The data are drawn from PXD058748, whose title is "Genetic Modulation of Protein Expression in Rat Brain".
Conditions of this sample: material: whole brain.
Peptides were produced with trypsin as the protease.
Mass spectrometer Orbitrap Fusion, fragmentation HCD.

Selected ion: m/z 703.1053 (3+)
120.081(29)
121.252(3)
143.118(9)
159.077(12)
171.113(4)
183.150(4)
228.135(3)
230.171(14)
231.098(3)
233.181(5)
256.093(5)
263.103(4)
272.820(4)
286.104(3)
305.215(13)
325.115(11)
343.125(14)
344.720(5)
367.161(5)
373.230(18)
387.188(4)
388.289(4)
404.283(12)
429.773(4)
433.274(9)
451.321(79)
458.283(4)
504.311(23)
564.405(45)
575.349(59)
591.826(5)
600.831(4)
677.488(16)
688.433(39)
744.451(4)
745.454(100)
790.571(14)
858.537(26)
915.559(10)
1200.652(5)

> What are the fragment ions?
int. LG-CO 143.118, int. GT 159.077, int. LG 171.113, int. GIG 228.135, tag ion 305.215, int. IGTD 387.188, b2 433.274, y1 451.321, b3 504.311, y2 564.405, b4 575.349, y3 677.488, b5 688.433, b6 745.454, y4 790.571, b7 858.537, b8 915.559, b11-H2O 1200.652

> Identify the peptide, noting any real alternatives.
(tmtpro)-GAAALGIGTDSVILIK(tmtpro) - 0.99

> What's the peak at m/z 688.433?
The m/z 688.433 peak is b5, meaning the first 5 residues (GAAAL), charge 1+.

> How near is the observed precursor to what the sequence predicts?
+1.5 ppm, based on a calculated m/z of 703.1043.